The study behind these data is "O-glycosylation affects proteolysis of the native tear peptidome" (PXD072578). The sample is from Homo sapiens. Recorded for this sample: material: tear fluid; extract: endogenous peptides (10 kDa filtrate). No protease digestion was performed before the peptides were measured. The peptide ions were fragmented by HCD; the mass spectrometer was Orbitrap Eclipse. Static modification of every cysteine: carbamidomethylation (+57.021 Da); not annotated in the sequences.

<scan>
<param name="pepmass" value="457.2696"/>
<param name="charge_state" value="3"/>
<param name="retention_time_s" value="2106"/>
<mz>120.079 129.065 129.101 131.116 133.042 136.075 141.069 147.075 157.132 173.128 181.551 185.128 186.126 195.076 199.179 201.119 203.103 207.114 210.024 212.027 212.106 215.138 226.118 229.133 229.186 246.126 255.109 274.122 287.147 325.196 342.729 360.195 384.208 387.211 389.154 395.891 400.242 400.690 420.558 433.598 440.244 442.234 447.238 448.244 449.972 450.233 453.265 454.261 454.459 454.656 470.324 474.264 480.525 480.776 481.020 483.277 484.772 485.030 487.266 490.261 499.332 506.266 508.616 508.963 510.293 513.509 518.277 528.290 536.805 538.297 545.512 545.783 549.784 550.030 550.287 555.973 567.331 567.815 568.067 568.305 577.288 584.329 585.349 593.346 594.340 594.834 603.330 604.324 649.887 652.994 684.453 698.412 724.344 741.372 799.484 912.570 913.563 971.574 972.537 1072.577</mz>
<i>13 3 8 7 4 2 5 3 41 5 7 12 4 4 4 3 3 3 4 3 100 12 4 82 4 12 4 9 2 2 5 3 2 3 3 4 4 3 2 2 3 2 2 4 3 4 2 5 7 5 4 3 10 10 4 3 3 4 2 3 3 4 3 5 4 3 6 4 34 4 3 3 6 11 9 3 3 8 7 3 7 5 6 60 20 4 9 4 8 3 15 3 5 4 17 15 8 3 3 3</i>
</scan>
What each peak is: y2 215.14, y4 499.33, y6 684.45, y6(2+) 342.73, y7 799.48, y7(2+) 400.24, y8 912.57, y9 1072.58, y9(2+) 536.81, y10(2+) 593.35, y11(2+) 649.89, b2 185.13, y9-NH3(2+) 528.29, y10-H2O(2+) 584.33, a2 157.13, imm. C(cam) 133.04
Putative peptide: ALLCLDGKRKPV
Match probability: 99%
Elemental formula: C60H108N18O16S | Precursor error: -3.0 ppm | Cleavages seen: 8 of 11 | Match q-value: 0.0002 | Protein's organism: Homo sapiens | Measured neutral mass: 1368.787 Da | Order not fixed by the main ion series: G7-K8, R9-K10, P11-V12